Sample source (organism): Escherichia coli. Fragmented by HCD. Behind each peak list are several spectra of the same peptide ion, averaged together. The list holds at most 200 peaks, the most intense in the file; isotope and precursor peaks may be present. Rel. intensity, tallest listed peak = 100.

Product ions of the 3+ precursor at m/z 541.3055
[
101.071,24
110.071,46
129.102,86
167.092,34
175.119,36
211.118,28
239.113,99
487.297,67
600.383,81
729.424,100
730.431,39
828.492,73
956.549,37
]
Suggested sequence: THEGKLQVELAQLR (99%)
Mods: none
Theoretical neutral mass: 1620.8948 Da
Matched intensity: 84%
Bonds covered: 7 of 13
Residues the ladder does not order: T1-H2, E3-L6, A11-L13
Annotation: 175.119 y1; 487.297 y4; 600.383 y5; 729.424 y6; 828.492 y7; 956.549 y8; 239.113 b2; 211.118 a2; 101.071 imm Q; 110.071 imm H; 730.431 y6+i